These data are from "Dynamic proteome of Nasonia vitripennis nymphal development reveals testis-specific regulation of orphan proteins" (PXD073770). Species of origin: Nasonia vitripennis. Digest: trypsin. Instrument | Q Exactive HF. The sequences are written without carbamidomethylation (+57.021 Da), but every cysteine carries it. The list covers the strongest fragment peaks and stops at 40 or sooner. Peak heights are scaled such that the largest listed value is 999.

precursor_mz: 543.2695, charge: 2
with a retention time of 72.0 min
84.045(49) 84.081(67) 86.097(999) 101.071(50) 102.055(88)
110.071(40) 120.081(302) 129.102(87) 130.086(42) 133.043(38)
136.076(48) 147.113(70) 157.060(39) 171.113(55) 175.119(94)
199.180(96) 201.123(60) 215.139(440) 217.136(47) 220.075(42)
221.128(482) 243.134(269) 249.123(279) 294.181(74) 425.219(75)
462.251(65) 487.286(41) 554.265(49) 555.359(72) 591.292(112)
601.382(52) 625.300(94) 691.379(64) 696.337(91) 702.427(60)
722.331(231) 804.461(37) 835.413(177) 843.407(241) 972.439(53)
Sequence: LEFAAEMFK
Certainty: near certain, 99%
Modified residues: none
Precursor error: -1.7 ppm
Bonds covered: 8 of 8
Precursor neutral mass: 1084.524 Da
Stretches of unproven order: none
Matched peaks:
mz,ion
84.045,E-H2O immonium
84.081,K-NH3 immonium
86.097,L/I immonium
102.055,E immonium
120.081,F immonium
129.102,y1-H2O+
130.086,y1-NH3+
147.113,y1+
215.139,a2+
243.134,b2+
294.181,y2+
425.219,y3+
554.265,y4+
625.300,y5+
696.337,y6+
843.407,y7+
972.439,y8+
Probably mixed in: TFIMEVMGR (2+, m/z 542.27): y1+ 175.119, b2+ 249.123, y4+ 462.251, y5+ 591.292, y6+ 722.331, y7+ 835.413